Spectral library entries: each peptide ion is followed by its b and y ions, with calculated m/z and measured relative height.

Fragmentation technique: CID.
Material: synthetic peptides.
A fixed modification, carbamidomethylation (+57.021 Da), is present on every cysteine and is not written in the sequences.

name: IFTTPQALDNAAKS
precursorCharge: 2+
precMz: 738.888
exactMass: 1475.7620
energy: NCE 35
Mz: [234.145,261.160,305.182,362.207,376.219,463.255,490.262,507.764,558.288,605.289,608.812,682.346,686.367,688.366,718.373,759.404,789.410,872.488,917.469,987.515,1014.521,1101.557,1115.569,1172.595,1216.617,1243.632]
I: [3,9,3,5,2,6,7,25,7,15,12,9,3,3,6,3,7,7,3,4,100,2,18,4,36,18]
annotation: ["y2","b2","y3","b3","y4","b4","y5","y10++","y11++","y6","y12++","y13++","b13++","b6","y7","b7","y8","b8","y9","b9","y10","b10","y11","b11","y12","b12"]

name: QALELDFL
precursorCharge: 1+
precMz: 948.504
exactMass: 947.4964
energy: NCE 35
Mz: [313.187,442.230,507.281,555.314,636.324,670.341,749.408,817.409]
I: [2,9,2,10,10,33,12,100]
annotation: ["b3","b4","y4","b5","y5","b6","y6","b7"]

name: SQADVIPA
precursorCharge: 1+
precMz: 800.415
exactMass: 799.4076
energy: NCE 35
Mz: [399.260,402.162,501.230,614.314,711.367]
I: [5,3,8,100,1]
annotation: ["y4","b4","b5","b6","b7"]

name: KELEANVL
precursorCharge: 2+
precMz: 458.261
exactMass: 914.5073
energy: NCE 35
Mz: [132.102,231.170,343.179,345.213,371.229,392.714,416.250,500.271,545.293,571.309,658.377,685.352,784.420]
I: [7,9,4,6,6,100,8,10,4,9,1,32,98]
annotation: ["y1","y2","b6++","y3","b3","b7++","y4","b4","y5","b5","y6","b6","b7"]

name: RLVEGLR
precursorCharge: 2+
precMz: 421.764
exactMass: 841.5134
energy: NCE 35
Mz: [175.119,270.192,287.171,288.203,343.713,345.224,369.261,474.267,498.303,555.325,573.336,668.409,686.420]
I: [48,5,2,3,58,100,23,9,92,35,27,79,49]
annotation: ["y1","b2","y5++","y2","y6++","y3","b3","y4","b4","b5","y5","b6","y6"]

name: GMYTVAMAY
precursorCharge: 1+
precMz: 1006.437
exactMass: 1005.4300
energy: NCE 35
Mz: [352.133,552.249,554.264,623.286,655.312,754.326,825.363]
I: [1,4,3,8,4,28,100]
annotation: ["b3","b5","y5","b6","y6","b7","b8"]

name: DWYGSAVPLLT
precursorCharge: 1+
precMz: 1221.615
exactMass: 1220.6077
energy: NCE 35
Mz: [443.286,522.198,542.355,680.267,757.445,779.336,876.389,920.509,989.473,1102.557,1106.588]
I: [22,2,5,11,3,95,2,3,15,100,1]
annotation: ["y4","b4","y5","b6","y8","b7","b8","y9","b9","b10","y10"]

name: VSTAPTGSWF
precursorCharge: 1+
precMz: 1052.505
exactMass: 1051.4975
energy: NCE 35
Mz: [557.293,614.314,694.320,701.346,765.357,866.404,887.426,953.436]
I: [1,2,100,6,16,7,14,1]
annotation: ["b6","b7","y6","b8","y7","y8","b9","y9"]

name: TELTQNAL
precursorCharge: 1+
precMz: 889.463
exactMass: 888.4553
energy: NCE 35
Mz: [317.182,344.182,445.241,546.288,573.288,659.372,687.331,758.368]
I: [1,6,12,19,16,24,27,100]
annotation: ["y3","b3","y4","y5","b5","y6","b6","b7"]